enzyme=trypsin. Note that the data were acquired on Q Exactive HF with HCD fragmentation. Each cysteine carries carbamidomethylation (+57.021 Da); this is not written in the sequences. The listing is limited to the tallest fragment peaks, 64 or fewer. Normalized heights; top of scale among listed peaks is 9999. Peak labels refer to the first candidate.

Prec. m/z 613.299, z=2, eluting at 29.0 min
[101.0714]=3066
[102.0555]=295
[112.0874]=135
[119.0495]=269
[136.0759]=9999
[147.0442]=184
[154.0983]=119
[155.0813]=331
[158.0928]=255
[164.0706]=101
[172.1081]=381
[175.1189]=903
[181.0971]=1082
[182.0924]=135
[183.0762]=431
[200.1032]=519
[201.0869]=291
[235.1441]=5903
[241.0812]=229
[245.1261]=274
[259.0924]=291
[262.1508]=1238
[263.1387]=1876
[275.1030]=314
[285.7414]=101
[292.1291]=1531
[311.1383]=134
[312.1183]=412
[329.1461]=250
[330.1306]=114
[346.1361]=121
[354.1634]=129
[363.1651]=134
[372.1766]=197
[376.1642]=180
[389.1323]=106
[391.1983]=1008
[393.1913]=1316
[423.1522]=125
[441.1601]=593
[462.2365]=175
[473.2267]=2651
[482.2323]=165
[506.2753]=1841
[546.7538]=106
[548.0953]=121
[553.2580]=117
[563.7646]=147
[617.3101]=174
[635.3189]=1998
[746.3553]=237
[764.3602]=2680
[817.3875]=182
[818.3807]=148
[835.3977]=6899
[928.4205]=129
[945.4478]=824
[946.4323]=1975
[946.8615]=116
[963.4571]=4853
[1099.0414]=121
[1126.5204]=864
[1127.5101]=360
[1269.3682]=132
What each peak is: imm. Q 101.0714, imm. E 102.0555, imm. R-NH3 112.0874, imm. Y 136.0759, y1-NH3 158.0928, QA-CO internal 172.1081, y1 175.1189, AE-H2O internal 183.0762, QA internal 200.1032, AE internal 201.0869, a2 235.1441, EE-H2O internal 241.0812, b2-H2O 245.1261, EE internal 259.0924, y2 262.1508, b2 263.1387, YQ internal 292.1291, AEE-H2O internal 312.1183, QAE internal 329.1461, AEE internal 330.1306, EEL-H2O internal 354.1634, YQA internal 363.1651, EEL internal 372.1766, y3-NH3 376.1642, b3 391.1983, y3 393.1913, b4 462.2365, y8-H2O(2+) 473.2267, y8(2+) 482.2323, y4 506.2753, y9(2+) 563.7646, y5-H2O 617.3101, y5 635.3189, y6-H2O 746.3553, y6 764.3602, y7-H2O 817.3875, y7 835.3977, y8-H2O 945.4478, b8-H2O 946.4323, y8 963.4571, y9 1126.5204
Possible peptides:
* VYQAEELMSR, 99%
Chemical formula: C52H84N14O18S | Calculated mass: 1224.5809 Da | Explained intensity: 92% | Cleavages seen: 9 of 9 | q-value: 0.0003 | Neutral mass: 1224.583 Da | Stretches of unproven order: none